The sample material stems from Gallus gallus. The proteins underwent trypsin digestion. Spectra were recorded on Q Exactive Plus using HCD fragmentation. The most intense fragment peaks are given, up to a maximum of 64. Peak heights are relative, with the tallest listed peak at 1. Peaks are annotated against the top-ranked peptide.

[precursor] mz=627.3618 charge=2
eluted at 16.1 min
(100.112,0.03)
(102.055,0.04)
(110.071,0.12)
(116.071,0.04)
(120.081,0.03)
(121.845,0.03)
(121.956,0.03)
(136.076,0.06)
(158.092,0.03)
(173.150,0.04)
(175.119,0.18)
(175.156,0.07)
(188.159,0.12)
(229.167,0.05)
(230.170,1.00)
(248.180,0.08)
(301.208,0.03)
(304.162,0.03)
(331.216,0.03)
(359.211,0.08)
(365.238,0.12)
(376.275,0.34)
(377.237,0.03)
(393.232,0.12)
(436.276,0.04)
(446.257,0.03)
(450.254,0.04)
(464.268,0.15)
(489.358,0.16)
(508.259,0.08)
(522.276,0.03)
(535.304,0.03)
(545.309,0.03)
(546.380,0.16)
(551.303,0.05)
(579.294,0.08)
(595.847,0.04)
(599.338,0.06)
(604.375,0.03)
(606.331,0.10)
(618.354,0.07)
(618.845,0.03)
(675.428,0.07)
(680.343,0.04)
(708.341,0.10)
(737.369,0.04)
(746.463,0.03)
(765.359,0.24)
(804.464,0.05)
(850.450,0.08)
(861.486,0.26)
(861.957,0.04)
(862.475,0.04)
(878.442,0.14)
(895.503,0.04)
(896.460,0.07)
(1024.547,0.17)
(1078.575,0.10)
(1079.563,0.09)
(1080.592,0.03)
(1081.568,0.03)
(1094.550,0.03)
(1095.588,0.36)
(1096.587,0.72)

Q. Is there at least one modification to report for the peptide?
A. Yes (a TMT 6/10/11-plex tag on the N-terminus and a TMT 6/10/11-plex tag on K7).

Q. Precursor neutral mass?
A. 1252.709 Da, the result of (m/z minus 1.00728) times 2.

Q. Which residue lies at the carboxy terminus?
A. K = lysine.

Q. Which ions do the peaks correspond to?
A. imm(E) = 102.055 | imm(Y) = 136.076 | whole tag = 230.170 | a1+ = 365.238 | y1+ = 376.275 | b1+ = 393.232 | b2+ = 450.254 | y2+ = 489.358 | y3+ = 546.380 | a3+ = 551.303 | b3+ = 579.294 | precursor-H2O++ = 618.354 | precursor-NH3++ = 618.845 | y4+ = 675.428 | a4+ = 680.343 | b4+ = 708.341 | a5+ = 737.369 | b5+ = 765.359 | y5+ = 804.464 | a6+ = 850.450 | y6+ = 861.486 | b6+ = 878.442

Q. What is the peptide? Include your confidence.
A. (+229.16)-YGEEGLK(+229.16)
Estimated probability: 99%